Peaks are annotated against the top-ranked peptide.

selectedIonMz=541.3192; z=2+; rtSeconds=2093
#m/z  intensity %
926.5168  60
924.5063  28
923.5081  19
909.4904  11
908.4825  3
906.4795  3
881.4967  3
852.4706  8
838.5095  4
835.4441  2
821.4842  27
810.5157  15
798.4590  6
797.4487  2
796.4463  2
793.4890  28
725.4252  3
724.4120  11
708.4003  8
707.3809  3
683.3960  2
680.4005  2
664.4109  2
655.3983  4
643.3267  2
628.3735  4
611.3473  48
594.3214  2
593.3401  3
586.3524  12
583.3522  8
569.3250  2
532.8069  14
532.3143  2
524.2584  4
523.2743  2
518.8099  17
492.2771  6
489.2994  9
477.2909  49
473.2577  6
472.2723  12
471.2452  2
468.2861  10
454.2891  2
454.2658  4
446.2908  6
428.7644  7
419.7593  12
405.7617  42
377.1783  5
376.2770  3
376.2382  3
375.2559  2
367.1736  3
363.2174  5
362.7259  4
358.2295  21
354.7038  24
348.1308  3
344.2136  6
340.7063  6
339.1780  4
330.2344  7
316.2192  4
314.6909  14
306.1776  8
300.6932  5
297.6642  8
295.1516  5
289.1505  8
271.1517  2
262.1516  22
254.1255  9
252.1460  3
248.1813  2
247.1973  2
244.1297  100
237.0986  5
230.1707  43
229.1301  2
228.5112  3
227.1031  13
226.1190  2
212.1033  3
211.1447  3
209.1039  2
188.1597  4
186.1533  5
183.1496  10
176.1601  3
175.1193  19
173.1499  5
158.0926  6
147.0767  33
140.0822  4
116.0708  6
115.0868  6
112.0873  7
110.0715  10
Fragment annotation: y1 +Q = 147.0767, y2 +P = 244.1297, y4 +PL = 454.2658, y6 +NR = 724.4120, b1 +[+229.1629]-Q = 358.2295, b2 +N = 472.2723, b3 +R = 628.3735, b4 +P = 725.4252, b4++ = 363.2174, b5 +L = 838.5095, b5++ = 419.7593, b6++ +P = 468.2861, y2-H2O = 226.1190, y2-NH3 = 227.1031, y5-NH3 = 593.3401, y6-NH3 = 707.3809, b3-NH3 = 611.3473, b4-NH3 = 708.4003, b4-NH3++ = 354.7038, b5-NH3 = 821.4842, a1 = 330.2344, a5 = 810.5157, precursor-H2O++ = 532.3143, precursor-NH3++ = 532.8069, imm R-NH3 = 112.0873, tag ion = 230.1707
Likeliest peptide: [+229.1629]-QNRPLPQ
ID confidence: 0.95
Formula: C44[13C]4H81N14[15N]O13
Precursor error: -0.4 ppm
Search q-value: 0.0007
Stretches of unproven order: none

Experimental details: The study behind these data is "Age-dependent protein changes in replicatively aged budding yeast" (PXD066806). The sample was prepared from Saccharomyces cerevisiae. Sample conditions: strain: BY4743 (diploid); material: isolated nuclei. Protease for the digest: trypsin. The instrument in this experiment was Q Exactive.